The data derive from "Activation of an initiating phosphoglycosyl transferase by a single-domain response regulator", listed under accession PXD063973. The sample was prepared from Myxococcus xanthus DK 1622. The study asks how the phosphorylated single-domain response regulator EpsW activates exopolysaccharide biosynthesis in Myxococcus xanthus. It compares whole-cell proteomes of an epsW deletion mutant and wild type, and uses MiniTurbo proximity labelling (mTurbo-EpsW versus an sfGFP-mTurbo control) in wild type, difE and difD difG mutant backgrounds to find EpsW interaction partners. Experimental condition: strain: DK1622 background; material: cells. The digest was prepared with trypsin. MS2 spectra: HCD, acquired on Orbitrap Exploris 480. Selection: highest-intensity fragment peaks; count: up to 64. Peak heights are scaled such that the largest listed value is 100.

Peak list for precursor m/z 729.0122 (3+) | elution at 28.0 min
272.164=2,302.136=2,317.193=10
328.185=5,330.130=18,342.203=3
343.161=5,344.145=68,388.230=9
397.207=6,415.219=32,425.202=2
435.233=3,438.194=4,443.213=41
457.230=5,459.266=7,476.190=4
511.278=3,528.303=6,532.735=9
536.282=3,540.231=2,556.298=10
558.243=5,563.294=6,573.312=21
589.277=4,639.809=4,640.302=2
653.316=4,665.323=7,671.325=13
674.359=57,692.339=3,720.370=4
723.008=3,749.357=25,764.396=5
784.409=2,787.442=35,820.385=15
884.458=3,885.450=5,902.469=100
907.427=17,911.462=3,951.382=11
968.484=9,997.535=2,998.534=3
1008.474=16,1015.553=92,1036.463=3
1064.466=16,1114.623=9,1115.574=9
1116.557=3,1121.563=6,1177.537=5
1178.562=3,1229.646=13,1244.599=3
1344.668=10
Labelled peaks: {"y5": 563.29, "y6": 692.34, "y7": 749.36, "y8": 820.39, "y9": 907.43, "y10": 1008.47, "y11": 1121.56, "b8": 951.38, "b8(2+)": 476.19, "b9": 1064.47, "b9(2+)": 532.74, "b10": 1177.54, "b10(2+)": 589.28, "b11(2+)": 639.81, "prec-H2O(3+)": 723.01}
Rank 1: GFRPSC(cam)DMLLTSAGESFGPR - high, 90%
Chemical formula: C93H145N27O30S2 | Calculated monoisotopic mass: 2184.0092 Da | Error: +2.5 ppm | Matched intensity: 18% | Backbone bonds with an ion: 8 of 19 | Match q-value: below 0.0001 | Neutral mass: 2184.015 Da | Order not fixed by the main ion series: G1-M8, S16-R20
Further peaks fit a co-eluting peptide: IDDVLDLTNAAAAR (2+, m/z 729.38): y3 317.19, b3 344.15, y4 388.23, b4 443.21, y5 459.27, b5 556.30, y6 573.31, b6 671.33, y7 674.36, b7 784.41, y8 787.44, y9 902.47, y10 1015.55, y11 1114.62, y12 1229.65, y13 1344.67